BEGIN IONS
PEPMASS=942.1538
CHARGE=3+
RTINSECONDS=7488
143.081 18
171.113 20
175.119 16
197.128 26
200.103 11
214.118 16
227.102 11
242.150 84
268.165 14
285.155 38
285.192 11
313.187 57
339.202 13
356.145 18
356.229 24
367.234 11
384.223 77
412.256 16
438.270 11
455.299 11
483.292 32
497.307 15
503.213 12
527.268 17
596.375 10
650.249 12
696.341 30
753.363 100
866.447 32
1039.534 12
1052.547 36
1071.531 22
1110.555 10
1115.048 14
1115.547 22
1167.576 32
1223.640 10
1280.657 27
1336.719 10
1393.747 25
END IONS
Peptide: AAVAAVLSPEEFM(+15.99)VLLDSVLPESAH(+57.02)R (confidence 70%)
Observed mass: 2823.440 Da
Fragment assignments:
- 175.119: y1
- 527.268: y4
- 753.363: y6
- 866.447: y7
- 1052.547: y9
- 1167.576: y10
- 1280.657: y11
- 1393.747: y12
- 1071.531: y18++
- 1115.048: y19++
- 143.081: b2
- 242.150: b3
- 313.187: b4
- 384.223: b5
- 483.292: b6
- 596.375: b7
- 1039.534: y18-CH4SO++
- 285.192: a4
- 356.229: a5
- 455.299: a6
- 171.113: internal AV
- 227.102: internal PE
- 356.145: internal PEE
- 503.213: internal PEEF
- 650.249: internal PEEFM(+15.99)
- 1115.547: y19++ isotope

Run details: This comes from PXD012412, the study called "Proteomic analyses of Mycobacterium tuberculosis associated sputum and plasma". Species listed for the study: Mycobacterium tuberculosis and Homo sapiens. Conditions of this sample: extract: FASP tryptic digest. The sample was digested using trypsin. Instrument: Q Exactive (fragmentation by HCD).